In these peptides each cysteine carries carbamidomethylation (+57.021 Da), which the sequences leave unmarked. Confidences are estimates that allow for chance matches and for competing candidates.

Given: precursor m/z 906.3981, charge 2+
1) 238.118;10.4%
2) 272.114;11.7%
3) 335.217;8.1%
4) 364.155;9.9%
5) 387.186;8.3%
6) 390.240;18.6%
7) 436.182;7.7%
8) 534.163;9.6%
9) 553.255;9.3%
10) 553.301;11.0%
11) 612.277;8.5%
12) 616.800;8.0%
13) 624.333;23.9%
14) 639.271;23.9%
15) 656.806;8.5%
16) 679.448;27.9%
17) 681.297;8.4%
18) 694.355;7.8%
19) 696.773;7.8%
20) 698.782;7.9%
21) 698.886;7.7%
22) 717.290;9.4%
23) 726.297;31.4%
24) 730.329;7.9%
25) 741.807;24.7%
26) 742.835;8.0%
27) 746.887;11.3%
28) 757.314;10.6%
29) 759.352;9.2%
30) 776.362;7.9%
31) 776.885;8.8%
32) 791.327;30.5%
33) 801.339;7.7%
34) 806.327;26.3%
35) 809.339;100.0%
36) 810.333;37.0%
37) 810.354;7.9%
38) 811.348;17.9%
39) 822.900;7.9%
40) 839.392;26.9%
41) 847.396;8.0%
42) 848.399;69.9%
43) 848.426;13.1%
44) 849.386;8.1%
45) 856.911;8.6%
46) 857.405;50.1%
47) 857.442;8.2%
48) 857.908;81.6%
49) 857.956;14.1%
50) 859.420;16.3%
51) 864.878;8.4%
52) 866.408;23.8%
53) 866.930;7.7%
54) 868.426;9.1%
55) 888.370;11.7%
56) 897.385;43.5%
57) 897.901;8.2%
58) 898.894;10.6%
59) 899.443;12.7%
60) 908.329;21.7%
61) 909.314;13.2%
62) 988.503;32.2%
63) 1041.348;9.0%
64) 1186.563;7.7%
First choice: SLEGDHST[Phospho]PPSAYGSVK (0.65); or SLEGDHSTPPS[Phospho]AYGSVK (0.35)
Measured neutral mass: 1810.782 Da
Ions assigned under the best match: 390.240 -> y4+ | 553.301 -> y5+ | 624.333 -> y6+ | 741.807 -> y14++ | 806.327 -> y15++ | 387.186 -> b4+ | 639.271 -> b6+ | 726.297 -> b7+ | 988.503 -> y10-H3PO4+ | 809.339 -> b8-H3PO4+ | 857.405 -> precursor-H3PO4++ | 897.385 -> precursor-H2O++ | 857.908 -> precursor-H3PO4++ isotope

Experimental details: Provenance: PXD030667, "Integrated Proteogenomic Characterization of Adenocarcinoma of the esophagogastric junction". Source organism: Homo sapiens. Digest: trypsin. Mass spectrometer: autoflex.